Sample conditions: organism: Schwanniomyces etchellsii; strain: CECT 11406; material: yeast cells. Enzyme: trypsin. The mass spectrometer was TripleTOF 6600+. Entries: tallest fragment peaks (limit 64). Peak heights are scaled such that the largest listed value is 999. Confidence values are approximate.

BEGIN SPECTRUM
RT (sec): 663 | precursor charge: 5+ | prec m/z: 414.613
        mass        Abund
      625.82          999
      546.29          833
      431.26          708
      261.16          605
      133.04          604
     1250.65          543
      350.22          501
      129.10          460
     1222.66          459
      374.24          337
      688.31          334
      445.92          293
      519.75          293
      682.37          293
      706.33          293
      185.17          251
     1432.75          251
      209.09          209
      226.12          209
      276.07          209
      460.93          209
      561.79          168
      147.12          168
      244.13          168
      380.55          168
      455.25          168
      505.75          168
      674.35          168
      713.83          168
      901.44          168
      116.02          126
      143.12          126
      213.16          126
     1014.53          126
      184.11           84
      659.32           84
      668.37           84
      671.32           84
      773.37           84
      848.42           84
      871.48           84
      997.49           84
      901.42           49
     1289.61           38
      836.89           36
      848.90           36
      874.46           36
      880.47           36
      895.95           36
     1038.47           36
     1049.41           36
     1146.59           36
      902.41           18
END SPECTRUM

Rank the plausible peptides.
1. VLHPLSHSHNQLC(+57.02)DGLNK | 0.99

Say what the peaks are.
- 147.12: y1
- 261.16: y2
- 374.24: y3
- 431.26: y4
- 546.29: y5
- 706.33: y6
- 213.16: b2
- 350.22: b3
- 871.48: b8
- 561.79: b10^2+
- 1250.65: b11
- 625.82: b11^2+
- 682.37: b12^2+
- 455.25: b12^3+
- 848.42: b15^2+
- 129.10: y1-H2O
- 244.13: y2-NH3
- 688.31: y6-H2O
- 895.95: b16-H2O^2+
- 185.17: a2
- 1222.66: a11
- 133.04: imm. C(cam)

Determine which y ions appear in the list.
y1, y2, y3, y4, y5 and y6.

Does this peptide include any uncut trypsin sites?
Missed sites: 0.